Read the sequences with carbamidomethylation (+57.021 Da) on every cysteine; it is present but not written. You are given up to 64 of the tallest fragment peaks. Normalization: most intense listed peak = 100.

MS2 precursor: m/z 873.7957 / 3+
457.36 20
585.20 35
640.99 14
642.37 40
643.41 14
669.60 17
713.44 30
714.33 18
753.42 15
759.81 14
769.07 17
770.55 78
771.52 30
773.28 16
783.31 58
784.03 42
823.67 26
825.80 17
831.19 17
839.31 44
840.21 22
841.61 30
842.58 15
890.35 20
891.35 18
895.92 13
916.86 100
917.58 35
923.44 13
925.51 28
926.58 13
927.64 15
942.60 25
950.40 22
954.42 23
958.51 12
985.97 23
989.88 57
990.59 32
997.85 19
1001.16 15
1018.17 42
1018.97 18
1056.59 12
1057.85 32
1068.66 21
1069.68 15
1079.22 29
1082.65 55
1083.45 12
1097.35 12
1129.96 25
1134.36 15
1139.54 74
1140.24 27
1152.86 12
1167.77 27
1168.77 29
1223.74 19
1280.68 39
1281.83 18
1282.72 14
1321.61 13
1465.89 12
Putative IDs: {"AGLGPEEVSEVVLGQVLTAGAGQNPAR": 0.99}
Chemical formula: C112H187N33O39
Theoretical neutral mass: 2618.3664 Da
Share of listed intensity explained: 55%
Cleavages seen: 15 of 26
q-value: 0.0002
Measured neutral mass: 2618.365 Da
Fragment ions: y(4) (457.36), y(5) (585.20), y(6) (642.37), y(7) (713.44), y(8) (770.55), y(9) (841.61), y(10) (942.60), b(8) (753.42), b(11) (1068.66), b(12) (1167.77), b(13) (1280.68), b(13)^2+ (640.99), b(14)^2+ (669.60), b(15) (1465.89), b(16)^2+ (783.31), b(17)^2+ (839.31), b(20)^2+ (954.42), b(21)^2+ (989.88), b(22)^2+ (1018.17), b(24)^2+ (1139.54), b(19)-H2O^2+ (916.86), b(18)^2+ or y(18)^2+ (890.35), y(6) iso1 (643.41), y(7) iso1 (714.33), y(8) iso1 (771.52), y(9) iso1 (842.58), b(11) iso1 (1069.68), b(13) iso1 (1281.83)

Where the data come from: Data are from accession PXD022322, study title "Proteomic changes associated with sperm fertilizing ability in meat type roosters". The material is from Gallus gallus. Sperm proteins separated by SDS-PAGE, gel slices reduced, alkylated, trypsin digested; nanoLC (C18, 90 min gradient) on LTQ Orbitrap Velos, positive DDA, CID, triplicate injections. Recorded for this sample: material: spermatozoa. The digestion used trypsin. The instrument was LTQ Orbitrap Velos. MS2 resolution: low (0.5 m/z tolerance).